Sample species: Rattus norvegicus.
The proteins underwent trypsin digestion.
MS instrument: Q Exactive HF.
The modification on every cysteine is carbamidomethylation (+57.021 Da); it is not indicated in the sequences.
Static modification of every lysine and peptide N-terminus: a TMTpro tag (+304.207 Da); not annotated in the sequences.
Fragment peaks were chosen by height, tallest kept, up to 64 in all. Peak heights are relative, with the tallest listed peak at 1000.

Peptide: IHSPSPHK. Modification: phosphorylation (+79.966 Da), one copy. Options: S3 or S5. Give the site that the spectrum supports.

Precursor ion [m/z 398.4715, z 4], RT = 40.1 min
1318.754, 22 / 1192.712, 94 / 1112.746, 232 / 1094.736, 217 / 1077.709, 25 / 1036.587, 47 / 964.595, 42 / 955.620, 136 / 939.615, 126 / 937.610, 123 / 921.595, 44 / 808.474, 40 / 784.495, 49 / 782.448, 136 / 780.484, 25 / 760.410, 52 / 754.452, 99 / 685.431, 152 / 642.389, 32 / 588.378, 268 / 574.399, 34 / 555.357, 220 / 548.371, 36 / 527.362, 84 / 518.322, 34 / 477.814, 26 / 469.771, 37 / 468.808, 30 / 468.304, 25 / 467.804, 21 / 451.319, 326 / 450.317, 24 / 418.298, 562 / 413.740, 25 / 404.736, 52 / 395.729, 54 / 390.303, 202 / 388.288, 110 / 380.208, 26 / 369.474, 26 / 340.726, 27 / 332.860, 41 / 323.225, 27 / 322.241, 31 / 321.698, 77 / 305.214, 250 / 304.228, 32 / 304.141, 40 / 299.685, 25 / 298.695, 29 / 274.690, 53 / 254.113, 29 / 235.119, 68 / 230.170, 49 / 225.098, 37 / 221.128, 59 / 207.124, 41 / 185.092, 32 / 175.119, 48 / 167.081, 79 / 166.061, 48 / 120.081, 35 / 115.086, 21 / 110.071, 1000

Localized to S5: IHSPS(ph)PHK. Compatible with b3++ at 321.698 and b3 at 642.389: S5. Not compatible: S3.

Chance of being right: 99%
Explained peaks: 110.071 -> H immonium, 167.081 -> int(SP-H2O), 185.092 -> int(SP), 207.124 -> int(PH-CO), 225.098 -> int(HS), 235.119 -> int(PH), 305.214 -> whole tag, 321.698 -> b3++, 390.303 -> a1, 404.736 -> b5-H3PO4++, 418.298 -> b1, 451.319 -> y1, 469.771 -> y6-H3PO4++, 527.362 -> a2, 555.357 -> b2, 588.378 -> y2, 642.389 -> b3, 685.431 -> y3, 754.452 -> y4-H3PO4